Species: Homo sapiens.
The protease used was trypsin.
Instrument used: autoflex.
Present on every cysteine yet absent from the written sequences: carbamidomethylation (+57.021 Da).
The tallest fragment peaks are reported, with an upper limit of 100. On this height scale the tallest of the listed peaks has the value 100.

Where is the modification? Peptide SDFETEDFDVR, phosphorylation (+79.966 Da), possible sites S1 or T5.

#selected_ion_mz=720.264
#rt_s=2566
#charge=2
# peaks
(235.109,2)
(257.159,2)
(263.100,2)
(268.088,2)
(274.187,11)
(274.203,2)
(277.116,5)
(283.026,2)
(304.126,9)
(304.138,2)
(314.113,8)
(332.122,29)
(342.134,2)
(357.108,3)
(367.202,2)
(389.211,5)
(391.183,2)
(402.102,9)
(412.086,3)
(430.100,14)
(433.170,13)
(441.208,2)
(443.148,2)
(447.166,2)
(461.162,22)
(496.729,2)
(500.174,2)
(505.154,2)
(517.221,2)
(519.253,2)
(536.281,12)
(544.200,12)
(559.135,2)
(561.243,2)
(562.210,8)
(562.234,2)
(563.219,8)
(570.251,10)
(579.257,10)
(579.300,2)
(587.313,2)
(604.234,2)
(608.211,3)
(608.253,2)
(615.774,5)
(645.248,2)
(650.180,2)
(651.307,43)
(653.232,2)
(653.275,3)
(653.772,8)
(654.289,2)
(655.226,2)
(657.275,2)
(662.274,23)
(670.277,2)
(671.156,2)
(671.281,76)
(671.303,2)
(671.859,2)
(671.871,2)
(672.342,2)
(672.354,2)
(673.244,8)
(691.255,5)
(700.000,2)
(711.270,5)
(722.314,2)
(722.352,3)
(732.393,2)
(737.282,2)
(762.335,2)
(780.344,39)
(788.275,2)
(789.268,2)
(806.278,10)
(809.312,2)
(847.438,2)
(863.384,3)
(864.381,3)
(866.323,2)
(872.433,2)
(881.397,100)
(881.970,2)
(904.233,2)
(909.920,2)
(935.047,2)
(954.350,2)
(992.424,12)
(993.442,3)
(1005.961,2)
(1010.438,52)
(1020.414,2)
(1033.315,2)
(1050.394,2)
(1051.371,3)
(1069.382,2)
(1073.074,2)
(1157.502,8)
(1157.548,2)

The modified residue is S1: S[Phospho]DFETEDFDVR. Judged by b3 at 430.100, y7 at 881.397 and y8 at 1010.438, the fit is to S1 and not to T5.

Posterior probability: 99%
Fragment ions:
y2: 274.187
y3: 389.211
y4: 536.281
y5: 651.307
y6: 780.344
y7: 881.397
y7²⁺: 441.208
y8: 1010.438
y9: 1157.502
y9²⁺: 579.257
b3: 430.100
b4: 559.135
y2-NH3: 257.159
y4-NH3: 519.253
y6-H2O: 762.335
y7-H2O: 863.384
y7-NH3: 864.381
y8-H2O: 992.424
y9-H2O²⁺: 570.251
b3-H3PO4: 332.122
b3-H2O: 412.086
b4-H3PO4: 461.162
b5-H3PO4: 562.210
b6-H3PO4: 691.255
b7-H3PO4: 806.278
b8-H2O: 1033.315
a3: 402.102
precursor-H3PO4²⁺: 671.281
precursor-H2O²⁺: 711.270
internal DF-CO: 235.109
internal DF: 263.100
internal FE: 277.116